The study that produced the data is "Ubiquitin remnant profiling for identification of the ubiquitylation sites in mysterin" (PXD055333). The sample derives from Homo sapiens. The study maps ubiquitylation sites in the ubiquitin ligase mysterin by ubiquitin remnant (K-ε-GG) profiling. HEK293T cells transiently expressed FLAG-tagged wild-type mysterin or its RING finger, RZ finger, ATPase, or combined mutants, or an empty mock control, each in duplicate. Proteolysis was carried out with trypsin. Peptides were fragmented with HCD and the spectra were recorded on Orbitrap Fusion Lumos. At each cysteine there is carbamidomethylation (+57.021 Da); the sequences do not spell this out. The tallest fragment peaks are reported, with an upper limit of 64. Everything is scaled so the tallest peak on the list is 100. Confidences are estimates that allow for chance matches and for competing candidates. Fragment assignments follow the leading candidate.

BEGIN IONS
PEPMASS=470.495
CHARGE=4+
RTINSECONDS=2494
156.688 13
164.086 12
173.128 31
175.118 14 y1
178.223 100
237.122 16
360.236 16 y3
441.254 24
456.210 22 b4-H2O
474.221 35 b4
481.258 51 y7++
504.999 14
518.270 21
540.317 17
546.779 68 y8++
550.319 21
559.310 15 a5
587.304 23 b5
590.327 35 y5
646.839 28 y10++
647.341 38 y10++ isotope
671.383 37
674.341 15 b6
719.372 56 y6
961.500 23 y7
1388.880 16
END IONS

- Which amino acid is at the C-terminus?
  R = arginine.

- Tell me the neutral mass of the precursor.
  The calculation (m/z − 1.00728) × 4 returns 1877.951 Da.

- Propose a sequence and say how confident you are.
  1) KEESISLMK(gg)ETEGKR (firm)

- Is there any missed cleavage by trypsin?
  The chain stayed uncut after K1 and K14, which makes 2.

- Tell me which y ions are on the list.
  y1, y3, y5, y6, y7, y8 and y10.

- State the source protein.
  Structural maintenance of chromosomes protein 3 (SMC3, Q9UQE7), residues 172 to 186.